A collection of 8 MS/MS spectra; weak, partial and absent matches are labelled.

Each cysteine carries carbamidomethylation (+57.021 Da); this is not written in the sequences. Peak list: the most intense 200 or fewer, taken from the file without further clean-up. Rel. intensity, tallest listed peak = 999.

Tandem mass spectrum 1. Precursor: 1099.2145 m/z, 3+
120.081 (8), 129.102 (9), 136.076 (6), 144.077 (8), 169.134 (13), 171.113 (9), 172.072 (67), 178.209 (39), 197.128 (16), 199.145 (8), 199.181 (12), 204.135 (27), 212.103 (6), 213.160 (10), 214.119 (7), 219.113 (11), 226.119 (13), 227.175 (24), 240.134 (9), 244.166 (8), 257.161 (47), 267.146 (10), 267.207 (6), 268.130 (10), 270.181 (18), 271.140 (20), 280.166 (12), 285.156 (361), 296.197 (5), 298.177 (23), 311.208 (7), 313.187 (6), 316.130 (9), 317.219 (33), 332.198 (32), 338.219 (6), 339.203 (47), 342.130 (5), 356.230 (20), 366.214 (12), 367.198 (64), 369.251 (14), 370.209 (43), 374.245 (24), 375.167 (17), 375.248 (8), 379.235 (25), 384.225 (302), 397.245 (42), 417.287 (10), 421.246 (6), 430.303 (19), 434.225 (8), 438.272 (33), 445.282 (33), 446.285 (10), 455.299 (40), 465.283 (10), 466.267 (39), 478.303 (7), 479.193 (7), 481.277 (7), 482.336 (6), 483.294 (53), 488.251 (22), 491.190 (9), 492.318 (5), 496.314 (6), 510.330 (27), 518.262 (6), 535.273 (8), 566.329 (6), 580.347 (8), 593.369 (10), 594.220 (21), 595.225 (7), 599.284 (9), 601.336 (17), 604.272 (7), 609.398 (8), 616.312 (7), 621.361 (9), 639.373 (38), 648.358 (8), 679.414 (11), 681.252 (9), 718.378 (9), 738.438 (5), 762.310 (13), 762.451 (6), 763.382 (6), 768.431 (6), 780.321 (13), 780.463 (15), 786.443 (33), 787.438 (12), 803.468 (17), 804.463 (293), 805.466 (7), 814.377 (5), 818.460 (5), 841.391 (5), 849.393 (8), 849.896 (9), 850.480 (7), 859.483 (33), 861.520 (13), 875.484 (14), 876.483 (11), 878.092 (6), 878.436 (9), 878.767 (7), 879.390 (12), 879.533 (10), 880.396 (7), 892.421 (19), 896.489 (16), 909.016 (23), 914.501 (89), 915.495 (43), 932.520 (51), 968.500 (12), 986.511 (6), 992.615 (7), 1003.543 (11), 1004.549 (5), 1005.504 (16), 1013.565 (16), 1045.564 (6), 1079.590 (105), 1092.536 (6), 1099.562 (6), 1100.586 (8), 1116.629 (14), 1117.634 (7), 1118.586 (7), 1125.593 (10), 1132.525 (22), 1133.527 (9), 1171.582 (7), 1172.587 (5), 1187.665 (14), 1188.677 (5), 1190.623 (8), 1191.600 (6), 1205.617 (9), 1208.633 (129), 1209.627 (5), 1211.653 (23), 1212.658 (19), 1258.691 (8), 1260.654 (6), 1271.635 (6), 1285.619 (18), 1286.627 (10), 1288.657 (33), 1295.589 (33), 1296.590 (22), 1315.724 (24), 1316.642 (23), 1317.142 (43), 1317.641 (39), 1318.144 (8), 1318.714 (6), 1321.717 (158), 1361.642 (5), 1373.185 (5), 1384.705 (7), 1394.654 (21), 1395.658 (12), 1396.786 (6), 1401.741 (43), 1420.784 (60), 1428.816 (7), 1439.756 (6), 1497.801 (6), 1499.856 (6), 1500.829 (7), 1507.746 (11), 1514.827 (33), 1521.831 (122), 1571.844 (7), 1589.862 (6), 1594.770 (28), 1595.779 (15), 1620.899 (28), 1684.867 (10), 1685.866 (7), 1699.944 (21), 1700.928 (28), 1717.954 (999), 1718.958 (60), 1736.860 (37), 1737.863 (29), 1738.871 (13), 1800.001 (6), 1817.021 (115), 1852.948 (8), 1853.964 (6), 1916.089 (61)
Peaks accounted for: no ion series assigned
Peptide candidates: unassigned

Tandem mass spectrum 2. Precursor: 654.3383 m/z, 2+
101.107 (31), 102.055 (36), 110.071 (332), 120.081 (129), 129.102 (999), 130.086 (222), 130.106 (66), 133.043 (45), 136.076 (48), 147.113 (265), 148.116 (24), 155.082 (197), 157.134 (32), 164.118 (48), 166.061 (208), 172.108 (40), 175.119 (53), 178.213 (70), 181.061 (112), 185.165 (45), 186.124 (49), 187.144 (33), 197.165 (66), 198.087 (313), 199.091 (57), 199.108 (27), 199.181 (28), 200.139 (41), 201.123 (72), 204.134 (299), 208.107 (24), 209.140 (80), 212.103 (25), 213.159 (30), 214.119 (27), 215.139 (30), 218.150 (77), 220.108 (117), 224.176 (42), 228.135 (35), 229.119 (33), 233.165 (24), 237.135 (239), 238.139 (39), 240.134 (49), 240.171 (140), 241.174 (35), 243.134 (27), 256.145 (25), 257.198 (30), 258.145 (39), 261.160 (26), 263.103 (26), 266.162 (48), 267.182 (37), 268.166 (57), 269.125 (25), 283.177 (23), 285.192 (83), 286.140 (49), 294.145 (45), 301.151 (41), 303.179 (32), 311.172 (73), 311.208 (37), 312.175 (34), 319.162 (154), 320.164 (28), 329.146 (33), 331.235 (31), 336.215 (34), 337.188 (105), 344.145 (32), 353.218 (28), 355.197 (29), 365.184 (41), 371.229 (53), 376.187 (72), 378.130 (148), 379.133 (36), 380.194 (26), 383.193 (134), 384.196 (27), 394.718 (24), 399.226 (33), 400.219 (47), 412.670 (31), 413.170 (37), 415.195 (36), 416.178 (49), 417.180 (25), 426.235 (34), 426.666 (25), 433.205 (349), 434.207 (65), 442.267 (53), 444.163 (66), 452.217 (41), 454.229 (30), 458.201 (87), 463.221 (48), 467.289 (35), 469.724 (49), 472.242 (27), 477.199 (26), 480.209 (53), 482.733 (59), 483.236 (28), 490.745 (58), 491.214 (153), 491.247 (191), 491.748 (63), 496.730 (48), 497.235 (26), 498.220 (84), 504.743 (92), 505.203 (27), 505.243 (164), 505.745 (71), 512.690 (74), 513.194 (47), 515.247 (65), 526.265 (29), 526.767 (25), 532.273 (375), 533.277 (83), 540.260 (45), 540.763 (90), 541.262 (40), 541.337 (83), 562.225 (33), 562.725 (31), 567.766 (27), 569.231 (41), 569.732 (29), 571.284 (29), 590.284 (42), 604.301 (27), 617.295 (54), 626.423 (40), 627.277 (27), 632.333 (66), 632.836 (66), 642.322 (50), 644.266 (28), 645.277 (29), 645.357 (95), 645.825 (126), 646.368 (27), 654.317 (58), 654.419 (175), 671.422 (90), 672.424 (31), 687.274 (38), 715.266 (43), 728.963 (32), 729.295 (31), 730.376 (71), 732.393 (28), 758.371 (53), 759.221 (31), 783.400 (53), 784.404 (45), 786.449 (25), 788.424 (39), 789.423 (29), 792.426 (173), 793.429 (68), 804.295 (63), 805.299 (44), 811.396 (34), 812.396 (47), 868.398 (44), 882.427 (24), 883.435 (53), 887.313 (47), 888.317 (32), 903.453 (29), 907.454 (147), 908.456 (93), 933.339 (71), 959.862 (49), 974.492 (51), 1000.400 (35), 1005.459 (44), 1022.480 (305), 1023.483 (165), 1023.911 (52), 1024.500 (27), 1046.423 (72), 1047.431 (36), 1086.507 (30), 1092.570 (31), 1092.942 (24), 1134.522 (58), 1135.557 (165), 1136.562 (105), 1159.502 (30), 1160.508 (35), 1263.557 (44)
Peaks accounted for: no ion series assigned
Peptide candidates: no peptide assigned

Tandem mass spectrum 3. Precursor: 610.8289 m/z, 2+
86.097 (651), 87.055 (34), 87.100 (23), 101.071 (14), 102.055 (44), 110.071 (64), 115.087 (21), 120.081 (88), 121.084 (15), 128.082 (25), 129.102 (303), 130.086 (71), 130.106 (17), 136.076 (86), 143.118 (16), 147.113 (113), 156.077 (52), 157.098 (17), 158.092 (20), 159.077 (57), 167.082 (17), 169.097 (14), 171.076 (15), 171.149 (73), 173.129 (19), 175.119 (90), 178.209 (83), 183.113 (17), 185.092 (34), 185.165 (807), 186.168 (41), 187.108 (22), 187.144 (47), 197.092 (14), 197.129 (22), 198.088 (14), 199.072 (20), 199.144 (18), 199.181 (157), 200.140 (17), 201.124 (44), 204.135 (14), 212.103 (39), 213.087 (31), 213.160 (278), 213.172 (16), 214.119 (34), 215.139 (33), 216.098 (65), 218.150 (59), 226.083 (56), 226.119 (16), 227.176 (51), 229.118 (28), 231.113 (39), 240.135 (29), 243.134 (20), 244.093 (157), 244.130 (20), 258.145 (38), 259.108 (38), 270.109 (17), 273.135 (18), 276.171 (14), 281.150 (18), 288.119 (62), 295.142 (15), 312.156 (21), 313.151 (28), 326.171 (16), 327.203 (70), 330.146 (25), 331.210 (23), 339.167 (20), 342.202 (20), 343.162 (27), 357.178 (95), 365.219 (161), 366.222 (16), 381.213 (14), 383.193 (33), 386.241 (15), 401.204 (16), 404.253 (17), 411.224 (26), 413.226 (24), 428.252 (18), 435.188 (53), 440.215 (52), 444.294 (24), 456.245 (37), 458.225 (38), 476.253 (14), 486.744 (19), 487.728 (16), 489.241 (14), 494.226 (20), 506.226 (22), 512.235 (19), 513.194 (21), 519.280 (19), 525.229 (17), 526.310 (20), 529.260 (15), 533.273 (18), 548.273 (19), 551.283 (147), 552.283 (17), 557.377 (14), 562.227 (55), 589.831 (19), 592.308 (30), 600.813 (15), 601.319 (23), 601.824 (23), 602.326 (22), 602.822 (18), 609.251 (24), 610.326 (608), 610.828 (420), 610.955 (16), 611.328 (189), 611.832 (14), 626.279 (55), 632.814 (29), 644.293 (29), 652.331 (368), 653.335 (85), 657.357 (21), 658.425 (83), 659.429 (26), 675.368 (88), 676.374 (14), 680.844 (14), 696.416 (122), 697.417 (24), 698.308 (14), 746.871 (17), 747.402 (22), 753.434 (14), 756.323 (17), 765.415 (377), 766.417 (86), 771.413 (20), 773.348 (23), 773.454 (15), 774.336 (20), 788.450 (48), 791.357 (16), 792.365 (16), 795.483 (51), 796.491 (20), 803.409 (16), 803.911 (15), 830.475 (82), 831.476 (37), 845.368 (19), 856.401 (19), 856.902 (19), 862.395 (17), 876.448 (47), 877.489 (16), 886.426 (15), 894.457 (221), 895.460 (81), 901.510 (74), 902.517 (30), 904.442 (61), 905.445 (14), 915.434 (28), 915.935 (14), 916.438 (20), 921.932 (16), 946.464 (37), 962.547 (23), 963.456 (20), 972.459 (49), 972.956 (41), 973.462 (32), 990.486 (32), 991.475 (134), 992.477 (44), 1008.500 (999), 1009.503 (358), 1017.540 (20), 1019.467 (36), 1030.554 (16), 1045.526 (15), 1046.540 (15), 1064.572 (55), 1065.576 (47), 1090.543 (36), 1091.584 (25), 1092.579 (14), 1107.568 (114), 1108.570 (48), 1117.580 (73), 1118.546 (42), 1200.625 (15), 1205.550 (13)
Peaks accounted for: no ion series assigned
Peptide candidates: no reliable match

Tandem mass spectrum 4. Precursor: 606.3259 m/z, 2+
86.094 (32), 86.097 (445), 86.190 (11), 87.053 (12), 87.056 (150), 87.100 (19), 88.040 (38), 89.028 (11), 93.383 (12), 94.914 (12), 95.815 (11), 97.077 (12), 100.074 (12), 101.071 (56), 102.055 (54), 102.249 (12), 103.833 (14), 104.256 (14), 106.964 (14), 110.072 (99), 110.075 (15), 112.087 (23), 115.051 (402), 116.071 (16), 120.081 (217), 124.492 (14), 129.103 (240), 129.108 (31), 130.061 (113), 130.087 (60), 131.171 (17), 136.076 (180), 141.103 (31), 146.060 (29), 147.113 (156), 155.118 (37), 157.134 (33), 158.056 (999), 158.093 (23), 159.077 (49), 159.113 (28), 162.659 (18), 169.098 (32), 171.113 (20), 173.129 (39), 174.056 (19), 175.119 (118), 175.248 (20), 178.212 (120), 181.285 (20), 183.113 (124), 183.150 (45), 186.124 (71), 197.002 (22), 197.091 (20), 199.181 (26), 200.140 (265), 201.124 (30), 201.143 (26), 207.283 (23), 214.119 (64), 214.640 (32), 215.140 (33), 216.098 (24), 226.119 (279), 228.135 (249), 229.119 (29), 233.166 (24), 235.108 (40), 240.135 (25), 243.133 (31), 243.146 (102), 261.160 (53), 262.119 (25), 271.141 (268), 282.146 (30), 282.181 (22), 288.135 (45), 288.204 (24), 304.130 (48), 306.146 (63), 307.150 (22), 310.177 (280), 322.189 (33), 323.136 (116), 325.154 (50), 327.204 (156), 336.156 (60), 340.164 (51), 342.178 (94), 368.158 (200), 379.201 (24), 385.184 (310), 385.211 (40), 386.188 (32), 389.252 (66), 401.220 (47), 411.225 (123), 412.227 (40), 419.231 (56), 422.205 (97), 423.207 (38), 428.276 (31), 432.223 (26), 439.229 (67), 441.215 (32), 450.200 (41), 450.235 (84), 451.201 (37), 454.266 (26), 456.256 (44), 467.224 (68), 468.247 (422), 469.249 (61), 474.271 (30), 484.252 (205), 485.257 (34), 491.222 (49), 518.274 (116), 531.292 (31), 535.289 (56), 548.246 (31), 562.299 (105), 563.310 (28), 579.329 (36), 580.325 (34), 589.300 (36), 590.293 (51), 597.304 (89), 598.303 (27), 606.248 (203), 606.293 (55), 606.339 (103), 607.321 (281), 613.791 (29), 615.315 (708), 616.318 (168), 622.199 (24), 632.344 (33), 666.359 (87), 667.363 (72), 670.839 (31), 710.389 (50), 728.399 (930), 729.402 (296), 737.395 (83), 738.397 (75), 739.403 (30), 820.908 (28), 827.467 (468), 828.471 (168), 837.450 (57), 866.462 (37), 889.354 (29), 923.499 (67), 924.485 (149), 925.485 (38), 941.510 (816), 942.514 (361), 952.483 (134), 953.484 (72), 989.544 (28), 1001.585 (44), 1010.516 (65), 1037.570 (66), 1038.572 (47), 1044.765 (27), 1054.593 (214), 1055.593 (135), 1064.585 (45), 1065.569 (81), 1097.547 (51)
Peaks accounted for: 147.113: y1 +K, 310.177: y2 +Y, 411.225: y3 +T, 468.247: y4 +G, 615.315: y5 +F, 728.399: y6 +L, 827.467: y7 +V, 941.510: y8 +N, 1054.593: y9 +I, 129.103: y1-18, 130.087: y1-17, 450.235: y4-18, 710.389: y6-18, 923.499: y8-18, 924.485: y8-17, 1037.570: y9-17, 243.133: a2, 159.077: internal GT, 186.124: internal NV-28, 200.140: internal IN-28, 214.119: internal NV, 228.135: internal IN, 233.166: internal LF-28, 261.160: internal LF, 288.135: internal FGT-18, 306.146: internal FGT, 327.204: internal INV, 419.231: internal LFGT, 474.271: internal NVLF, 86.097: imm L/I, 87.056: imm N, 120.081: imm F, 136.076: imm Y, 201.143: internal IN-28 isotope, 307.150: internal FGT isotope, 412.227: y3 isotope, 469.249: y4 isotope, 616.318: y5 isotope, 729.402: y6 isotope, 828.471: y7 isotope, 925.485: y8-17 isotope, 942.514: y8 isotope, 1038.572: y9-17 isotope, 1055.593: y9 isotope
Peptide candidates:
1. [+42.0106]-N[+0.9840]INVLFGTYK [0.75]
2. [+42.0106]-NINVLFGTYK with an M+1 precursor [0.15]

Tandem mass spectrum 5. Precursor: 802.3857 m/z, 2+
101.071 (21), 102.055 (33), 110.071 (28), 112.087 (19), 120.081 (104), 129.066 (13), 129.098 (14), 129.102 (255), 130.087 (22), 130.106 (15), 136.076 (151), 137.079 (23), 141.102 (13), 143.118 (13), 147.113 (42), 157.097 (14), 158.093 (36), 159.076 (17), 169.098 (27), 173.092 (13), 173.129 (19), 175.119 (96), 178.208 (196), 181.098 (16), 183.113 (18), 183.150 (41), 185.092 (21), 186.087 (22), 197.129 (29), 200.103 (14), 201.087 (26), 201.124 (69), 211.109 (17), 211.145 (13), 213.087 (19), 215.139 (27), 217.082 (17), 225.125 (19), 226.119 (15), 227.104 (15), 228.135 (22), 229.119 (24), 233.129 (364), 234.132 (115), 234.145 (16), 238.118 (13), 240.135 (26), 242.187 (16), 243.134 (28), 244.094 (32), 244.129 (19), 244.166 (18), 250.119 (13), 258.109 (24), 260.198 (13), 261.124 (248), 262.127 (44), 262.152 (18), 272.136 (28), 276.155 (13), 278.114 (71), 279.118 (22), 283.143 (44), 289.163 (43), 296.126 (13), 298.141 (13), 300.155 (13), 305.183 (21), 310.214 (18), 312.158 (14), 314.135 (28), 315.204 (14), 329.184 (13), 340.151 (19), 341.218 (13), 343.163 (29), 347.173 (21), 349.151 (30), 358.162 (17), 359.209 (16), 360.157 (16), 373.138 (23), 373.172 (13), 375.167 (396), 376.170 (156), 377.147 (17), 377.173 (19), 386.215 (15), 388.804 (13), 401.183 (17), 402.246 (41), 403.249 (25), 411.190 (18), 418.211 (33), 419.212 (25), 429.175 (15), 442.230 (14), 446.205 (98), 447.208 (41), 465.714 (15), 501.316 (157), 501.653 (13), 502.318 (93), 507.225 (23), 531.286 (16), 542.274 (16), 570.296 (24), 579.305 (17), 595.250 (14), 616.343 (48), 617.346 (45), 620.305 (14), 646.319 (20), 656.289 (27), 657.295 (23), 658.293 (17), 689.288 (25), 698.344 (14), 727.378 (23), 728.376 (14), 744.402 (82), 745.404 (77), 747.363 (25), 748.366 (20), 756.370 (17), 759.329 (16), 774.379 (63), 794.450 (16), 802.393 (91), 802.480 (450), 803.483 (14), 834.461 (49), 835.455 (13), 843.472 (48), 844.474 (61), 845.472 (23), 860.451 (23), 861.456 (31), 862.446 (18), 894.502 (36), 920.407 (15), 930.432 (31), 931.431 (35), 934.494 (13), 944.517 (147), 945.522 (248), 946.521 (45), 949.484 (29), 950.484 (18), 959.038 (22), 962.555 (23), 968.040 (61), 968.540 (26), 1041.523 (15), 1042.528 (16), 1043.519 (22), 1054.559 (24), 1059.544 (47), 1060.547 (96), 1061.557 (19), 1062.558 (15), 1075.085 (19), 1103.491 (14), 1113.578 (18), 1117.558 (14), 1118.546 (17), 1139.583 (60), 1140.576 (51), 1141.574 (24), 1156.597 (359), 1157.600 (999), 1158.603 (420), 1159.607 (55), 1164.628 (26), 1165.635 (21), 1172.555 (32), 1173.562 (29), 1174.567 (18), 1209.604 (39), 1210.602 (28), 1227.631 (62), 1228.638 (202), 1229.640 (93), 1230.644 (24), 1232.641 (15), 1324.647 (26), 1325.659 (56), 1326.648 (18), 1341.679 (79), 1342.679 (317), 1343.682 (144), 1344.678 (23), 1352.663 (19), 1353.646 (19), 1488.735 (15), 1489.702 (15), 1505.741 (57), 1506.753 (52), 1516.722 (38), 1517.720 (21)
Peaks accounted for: no ion series assigned
Peptide candidates: unidentified

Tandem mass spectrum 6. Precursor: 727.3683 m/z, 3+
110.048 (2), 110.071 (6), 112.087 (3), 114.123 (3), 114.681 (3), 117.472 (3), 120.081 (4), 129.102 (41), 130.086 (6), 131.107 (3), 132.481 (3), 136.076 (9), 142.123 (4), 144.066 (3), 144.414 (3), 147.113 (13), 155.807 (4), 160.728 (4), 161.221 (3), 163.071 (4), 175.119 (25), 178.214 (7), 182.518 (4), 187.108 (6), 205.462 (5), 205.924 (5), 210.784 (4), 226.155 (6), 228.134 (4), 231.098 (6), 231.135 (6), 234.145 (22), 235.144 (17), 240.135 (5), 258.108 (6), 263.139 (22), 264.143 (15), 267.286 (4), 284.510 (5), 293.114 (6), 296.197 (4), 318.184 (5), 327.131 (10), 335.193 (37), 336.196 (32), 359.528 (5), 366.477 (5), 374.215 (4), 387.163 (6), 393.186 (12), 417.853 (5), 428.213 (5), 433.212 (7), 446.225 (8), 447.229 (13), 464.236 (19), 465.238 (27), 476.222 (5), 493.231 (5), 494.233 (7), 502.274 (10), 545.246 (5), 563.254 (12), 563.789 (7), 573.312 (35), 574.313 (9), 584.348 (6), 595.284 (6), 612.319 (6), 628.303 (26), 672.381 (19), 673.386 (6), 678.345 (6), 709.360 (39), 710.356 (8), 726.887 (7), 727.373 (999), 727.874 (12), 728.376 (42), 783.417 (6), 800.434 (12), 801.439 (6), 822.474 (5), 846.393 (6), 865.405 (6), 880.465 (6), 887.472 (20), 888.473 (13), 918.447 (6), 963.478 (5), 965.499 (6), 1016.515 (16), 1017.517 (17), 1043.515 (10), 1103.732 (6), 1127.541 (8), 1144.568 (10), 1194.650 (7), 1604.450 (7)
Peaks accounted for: no ion series assigned
Peptide candidates: unassigned

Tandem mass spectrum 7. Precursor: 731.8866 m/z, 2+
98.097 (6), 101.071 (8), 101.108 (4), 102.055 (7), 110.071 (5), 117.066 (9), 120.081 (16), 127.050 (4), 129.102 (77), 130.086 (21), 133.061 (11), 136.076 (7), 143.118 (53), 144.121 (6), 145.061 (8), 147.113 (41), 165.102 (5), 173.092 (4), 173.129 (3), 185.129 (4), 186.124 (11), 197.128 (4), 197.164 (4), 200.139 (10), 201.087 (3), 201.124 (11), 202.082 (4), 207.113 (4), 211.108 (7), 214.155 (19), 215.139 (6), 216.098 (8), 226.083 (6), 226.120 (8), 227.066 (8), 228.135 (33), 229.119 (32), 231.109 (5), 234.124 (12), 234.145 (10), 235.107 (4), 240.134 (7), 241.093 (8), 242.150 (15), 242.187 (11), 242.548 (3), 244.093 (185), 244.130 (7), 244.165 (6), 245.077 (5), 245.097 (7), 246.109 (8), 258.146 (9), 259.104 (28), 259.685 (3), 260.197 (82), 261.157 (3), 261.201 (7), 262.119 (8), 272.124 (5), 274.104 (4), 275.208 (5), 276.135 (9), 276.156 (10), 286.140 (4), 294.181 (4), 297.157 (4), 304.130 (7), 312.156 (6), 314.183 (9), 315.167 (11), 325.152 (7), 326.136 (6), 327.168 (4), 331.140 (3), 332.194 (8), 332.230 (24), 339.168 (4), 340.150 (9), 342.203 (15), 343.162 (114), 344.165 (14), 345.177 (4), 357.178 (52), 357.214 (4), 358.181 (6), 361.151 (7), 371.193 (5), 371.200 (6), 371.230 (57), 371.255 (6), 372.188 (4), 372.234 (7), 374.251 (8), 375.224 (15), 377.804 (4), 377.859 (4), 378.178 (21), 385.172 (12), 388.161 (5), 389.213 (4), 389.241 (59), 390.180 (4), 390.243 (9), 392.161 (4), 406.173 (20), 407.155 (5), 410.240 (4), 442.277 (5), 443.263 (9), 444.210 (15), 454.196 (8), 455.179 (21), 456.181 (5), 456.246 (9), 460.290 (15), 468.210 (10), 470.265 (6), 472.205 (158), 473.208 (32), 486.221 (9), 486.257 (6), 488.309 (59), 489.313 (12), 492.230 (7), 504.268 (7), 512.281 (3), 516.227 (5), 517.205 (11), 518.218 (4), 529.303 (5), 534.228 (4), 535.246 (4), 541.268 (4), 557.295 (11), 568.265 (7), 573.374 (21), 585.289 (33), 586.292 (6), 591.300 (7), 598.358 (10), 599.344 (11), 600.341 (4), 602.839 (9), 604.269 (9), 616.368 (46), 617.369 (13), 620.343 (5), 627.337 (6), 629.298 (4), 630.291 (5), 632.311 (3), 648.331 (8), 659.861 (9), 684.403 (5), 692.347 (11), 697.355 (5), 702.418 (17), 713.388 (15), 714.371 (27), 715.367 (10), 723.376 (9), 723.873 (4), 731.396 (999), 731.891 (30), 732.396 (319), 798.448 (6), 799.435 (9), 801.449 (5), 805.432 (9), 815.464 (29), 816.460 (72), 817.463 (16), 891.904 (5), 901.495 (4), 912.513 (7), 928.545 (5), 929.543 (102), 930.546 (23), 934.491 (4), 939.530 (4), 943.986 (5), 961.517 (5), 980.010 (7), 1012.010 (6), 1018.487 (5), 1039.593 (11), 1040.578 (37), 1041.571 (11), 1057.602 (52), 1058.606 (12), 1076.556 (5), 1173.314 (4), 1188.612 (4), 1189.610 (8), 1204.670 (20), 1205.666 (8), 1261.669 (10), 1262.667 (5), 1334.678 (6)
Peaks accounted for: no ion series assigned
Peptide candidates: no confident match

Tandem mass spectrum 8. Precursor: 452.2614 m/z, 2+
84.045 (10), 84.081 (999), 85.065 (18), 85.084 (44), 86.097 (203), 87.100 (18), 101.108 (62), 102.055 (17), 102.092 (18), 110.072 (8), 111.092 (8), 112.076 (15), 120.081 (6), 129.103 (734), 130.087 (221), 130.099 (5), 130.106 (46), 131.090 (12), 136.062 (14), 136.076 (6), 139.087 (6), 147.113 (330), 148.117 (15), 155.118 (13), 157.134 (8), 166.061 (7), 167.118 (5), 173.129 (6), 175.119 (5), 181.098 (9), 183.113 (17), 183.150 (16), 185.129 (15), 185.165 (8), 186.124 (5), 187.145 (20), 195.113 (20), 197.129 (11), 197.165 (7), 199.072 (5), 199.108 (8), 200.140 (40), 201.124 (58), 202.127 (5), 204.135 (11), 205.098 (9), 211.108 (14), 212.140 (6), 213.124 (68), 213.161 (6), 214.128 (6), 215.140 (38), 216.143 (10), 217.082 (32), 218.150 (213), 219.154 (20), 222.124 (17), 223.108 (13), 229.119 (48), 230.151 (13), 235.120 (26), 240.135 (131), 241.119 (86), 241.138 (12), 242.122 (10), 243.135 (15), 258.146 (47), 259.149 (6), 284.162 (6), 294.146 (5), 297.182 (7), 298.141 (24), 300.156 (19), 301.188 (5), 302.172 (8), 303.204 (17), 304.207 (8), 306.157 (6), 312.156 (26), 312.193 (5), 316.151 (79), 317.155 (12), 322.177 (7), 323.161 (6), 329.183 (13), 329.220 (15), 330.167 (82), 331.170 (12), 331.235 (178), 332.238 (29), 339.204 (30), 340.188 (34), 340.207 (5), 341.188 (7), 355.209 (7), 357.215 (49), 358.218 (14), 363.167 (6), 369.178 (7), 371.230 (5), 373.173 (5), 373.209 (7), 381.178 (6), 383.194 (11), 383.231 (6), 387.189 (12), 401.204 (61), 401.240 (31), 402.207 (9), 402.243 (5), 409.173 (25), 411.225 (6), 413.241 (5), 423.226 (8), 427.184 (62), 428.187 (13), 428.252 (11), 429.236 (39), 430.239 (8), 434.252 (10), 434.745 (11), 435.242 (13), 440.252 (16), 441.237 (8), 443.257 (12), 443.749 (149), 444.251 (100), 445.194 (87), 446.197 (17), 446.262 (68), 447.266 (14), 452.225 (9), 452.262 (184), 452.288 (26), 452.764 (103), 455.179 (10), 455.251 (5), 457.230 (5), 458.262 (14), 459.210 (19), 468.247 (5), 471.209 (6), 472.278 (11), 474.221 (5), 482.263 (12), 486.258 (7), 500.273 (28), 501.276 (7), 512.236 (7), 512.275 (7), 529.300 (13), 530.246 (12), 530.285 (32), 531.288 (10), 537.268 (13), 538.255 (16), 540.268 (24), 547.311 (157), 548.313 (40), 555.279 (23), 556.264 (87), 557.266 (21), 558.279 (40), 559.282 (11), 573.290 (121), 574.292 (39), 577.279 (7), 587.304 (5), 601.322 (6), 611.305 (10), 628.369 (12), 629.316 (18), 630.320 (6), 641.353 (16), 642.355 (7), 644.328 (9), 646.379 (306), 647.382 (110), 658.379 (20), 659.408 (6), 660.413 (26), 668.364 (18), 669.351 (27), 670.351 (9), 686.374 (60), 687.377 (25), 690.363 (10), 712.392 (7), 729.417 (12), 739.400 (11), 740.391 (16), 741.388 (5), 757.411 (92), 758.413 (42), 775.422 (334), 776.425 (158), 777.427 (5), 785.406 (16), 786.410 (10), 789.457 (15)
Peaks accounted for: 147.113: y1 +K, 218.150: y2 +A, 331.235: y3 +I, 446.262: y4 +N[+0.9840], 217.082: b2 +TD, 330.167: b3 +L, 458.262: b4 +K, 573.290: b5 +N[+0.9840], 686.374: b6 +I, 757.411: b7 +A, 129.103: y1-18, 130.087: y1-17, 200.140: y2-18, 201.124: y2-17, 428.252: y4-18, 429.236: y4-17, 199.072: b2-18, 312.156: b3-18, 440.252: b4-18, 441.237: b4-17, 555.279: b5-18, 556.264: b5-17, 668.364: b6-18, 669.351: b6-17, 739.400: b7-18, 740.391: b7-17, 302.172: a3, 658.379: a6, 729.417: a7, 443.257: precursor-18^2, 443.749: precursor-17^2, 452.262: precursor^2, 300.156: internal N[+0.9840]IA, 357.215: internal DLK, 84.081: imm K-17, 86.097: imm L/I, 101.108: imm K, 85.084: imm K-17 isotope, 87.100: imm L/I isotope, 130.106: y1-18 isotope, 131.090: y1-17 isotope, 148.117: y1 isotope, 202.127: y2-17 isotope, 219.154: y2 isotope, 331.170: b3 isotope, 332.238: y3 isotope, 358.218: internal DLK isotope, 430.239: y4-17 isotope, 444.251: precursor-17^2 isotope, 447.266: y4 isotope, 452.764: precursor^2 isotope, 557.266: b5-17 isotope, 574.292: b5 isotope, 670.351: b6-17 isotope, 687.377: b6 isotope, 741.388: b7-17 isotope, 758.413: b7 isotope
Peptide candidates:
1. TDLKN[+0.9840]IAK [0.99]
Precursor mass error: +1.0 ppm | Matched intensity: 60% | Order not shown by the fragments: T1-D2

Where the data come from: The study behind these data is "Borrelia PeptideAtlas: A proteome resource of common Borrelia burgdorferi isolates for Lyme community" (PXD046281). Sample: Borreliella burgdorferi.